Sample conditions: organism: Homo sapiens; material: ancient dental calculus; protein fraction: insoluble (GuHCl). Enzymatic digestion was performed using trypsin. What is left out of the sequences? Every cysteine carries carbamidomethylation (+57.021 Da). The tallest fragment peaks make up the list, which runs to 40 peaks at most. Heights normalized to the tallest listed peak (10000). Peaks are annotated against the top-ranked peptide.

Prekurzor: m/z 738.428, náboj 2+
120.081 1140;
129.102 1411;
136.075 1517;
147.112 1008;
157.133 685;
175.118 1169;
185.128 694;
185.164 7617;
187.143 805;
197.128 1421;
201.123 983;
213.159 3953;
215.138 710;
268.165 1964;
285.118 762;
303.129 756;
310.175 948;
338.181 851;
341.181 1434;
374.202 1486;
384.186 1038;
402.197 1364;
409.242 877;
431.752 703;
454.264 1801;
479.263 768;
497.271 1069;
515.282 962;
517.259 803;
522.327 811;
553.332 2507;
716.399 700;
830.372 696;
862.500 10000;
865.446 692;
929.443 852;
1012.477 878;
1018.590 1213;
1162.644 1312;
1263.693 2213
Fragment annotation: 147.11: y1 +K, 310.18: y2 +Y, 409.24: y3 +V, 522.33: y4 +L, 862.50: y8, 431.75: y8^2+, 1018.59: y10 +GV, 1162.64: y12 +GS, 1263.69: y13 +T, 213.16: b2 +LV, 515.28: b6, 129.10: y1-18, 497.27: b6-18, 185.16: a2, 157.13: int AL-28, 185.13: int AL, 197.13: int VP, 201.12: int VT, 303.13: int TGSG, 341.18: int SGVP, 454.26: int PTAAL, 553.33: int PTAALV, 136.08: Y immonium
Assignment: LVTGSGVPTAALVYK
ID confidence: 0.99
Modified residues: none
Molecular formula: C68H114N16O20
Monoisotopic mass: 1474.8395 Da
Bonds covered: 9 of 14
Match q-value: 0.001
Residues the ladder does not order: L1-V2, G4-S5, P8-A11